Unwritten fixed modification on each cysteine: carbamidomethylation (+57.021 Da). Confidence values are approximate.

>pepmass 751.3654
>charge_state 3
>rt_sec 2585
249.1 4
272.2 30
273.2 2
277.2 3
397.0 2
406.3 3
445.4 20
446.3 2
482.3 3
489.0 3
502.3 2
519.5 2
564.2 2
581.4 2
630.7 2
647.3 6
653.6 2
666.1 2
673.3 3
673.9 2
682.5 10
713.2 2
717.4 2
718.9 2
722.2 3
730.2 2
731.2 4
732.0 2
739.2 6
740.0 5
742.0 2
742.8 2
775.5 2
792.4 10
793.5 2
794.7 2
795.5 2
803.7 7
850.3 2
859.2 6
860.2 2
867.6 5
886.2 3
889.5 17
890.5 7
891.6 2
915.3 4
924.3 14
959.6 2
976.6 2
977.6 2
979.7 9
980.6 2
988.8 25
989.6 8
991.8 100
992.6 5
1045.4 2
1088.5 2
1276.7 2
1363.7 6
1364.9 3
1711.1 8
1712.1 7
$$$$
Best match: YIELQKPSMGESPPNVFCR
Conf.: 0.99
Elemental formula: C99H154N26O30S2
Calculated monoisotopic mass: 2251.0766 Da
Share of listed intensity explained: 40%
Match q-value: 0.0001
Source protein: Uncharacterized protein (Tb08.12O16.140, Q57YH2)
Residues: 213-231
Measured neutral mass: 2251.074 Da
Order not fixed by the main ion series: Y1-I2, P7-E11, P14-V16, F17-R19
Fragment annotation:
988.8 y17++
445.4 y7++
889.5 y7
924.3 y16++
792.4 y6
682.5 b12++
979.7 y17-H2O++
803.7 y14++
890.5 y7 iso1
1363.7 b12
867.6 y15++
249.1 a2
406.3 b3
1364.9 b12 iso1
886.2 b16++
489.0 y8++
277.2 b2
482.3 y3
793.5 y6 iso1
775.5 b6
1276.7 b11
397.0 y6++
976.6 y8

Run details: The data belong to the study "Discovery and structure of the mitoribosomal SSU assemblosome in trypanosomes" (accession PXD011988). Sample from Trypanosoma brucei brucei TREU927. Sample conditions: strain: TREU927; material: affinity-purified mitoribosomal small subunit assembly intermediate. The sample was digested using trypsin. Spectra were acquired on LTQ Orbitrap Elite. MS2 resolution: low (0.5 m/z tolerance).